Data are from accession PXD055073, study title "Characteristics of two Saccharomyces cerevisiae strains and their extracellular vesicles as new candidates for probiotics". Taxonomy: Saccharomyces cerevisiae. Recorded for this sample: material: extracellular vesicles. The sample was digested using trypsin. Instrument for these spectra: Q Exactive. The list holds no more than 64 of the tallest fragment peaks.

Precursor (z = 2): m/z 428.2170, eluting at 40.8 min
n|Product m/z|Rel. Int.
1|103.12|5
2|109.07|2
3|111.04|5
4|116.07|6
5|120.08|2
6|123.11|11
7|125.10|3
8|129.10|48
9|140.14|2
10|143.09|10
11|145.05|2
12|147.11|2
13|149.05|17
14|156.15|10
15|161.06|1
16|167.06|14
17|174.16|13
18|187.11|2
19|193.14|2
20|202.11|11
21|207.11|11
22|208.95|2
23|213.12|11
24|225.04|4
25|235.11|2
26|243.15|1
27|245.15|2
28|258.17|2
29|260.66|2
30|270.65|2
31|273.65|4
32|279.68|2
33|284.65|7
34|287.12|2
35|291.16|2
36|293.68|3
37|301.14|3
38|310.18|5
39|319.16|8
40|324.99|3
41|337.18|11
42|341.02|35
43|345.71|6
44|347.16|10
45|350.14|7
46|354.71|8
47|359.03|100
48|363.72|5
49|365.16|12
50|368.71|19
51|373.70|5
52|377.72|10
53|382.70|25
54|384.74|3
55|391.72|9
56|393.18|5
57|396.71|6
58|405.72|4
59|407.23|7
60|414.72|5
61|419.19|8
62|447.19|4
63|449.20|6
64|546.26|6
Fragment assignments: 116.07 = y(1)+ | 213.12 = y(2)+ | 310.18 = y(3)+ | 407.23 = y(4)+ | 235.11 = b(2)+ | 449.20 = b(4)+ | 546.26 = b(5)+ | 207.11 = a(2)+ | 120.08 = imm F
Proposed peptide: SFDVPPPP - likely
Precursor neutral mass: 854.419 Da